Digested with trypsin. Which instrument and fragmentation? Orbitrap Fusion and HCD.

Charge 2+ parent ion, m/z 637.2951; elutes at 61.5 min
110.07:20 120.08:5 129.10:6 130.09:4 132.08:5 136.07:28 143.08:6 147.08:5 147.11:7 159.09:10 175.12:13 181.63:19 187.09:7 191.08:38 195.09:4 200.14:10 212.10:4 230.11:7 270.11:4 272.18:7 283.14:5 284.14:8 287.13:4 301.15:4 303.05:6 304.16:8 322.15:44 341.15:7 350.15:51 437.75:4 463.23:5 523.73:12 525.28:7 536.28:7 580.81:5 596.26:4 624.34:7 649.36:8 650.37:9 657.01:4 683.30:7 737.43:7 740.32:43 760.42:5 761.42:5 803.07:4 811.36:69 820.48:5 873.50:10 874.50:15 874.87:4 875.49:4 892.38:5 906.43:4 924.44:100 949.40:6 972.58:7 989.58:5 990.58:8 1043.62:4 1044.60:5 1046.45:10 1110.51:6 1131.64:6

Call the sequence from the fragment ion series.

The neutral mass calculated from the precursor m/z 637.2951 and charge 2+ is 1272.576 Da.

Take water plus a proton (19.018) as the start and read the y series from the C-terminus:
y1 175.12: +156.10 = R
y2 304.16: +129.04 = E
y4 596.26: +292.10 = a gap that fits E + Y (order open)
y5 683.30: +87.04 = S
y6 740.32: +57.02 = G
y7 811.36: +71.04 = A
y8 924.44: +113.08 = L/I
The whole peptide (MH+) lies 349.14 above the last y ion, matching a gap that fits W + Y (order open)

The b series is read from the N-terminus and starts from a proton (1.007):
b2 350.15: +349.14 = a gap that fits W + Y (order open)
b3 463.23: +113.08 = L/I

That gives <gap 349.14>LAGS<gap 292.10>ER; these steps do not settle the rest. Each L may be isoleucine.

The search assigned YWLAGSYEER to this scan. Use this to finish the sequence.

349.14: YW, 349.143 by calculation
292.10: YE, 292.106 by calculation
Total: 1272.578 Da calculated, 1272.576 Da from the precursor.

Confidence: very high
Peak identities:
136.07 imm Y
159.09 imm W
175.12 y1
287.13 y2-NH3
304.16 y2
322.15 a2
350.15 b2
463.23 b3
596.26 y4
683.30 y5
740.32 y6
811.36 y7
906.43 y8-H2O
924.44 y8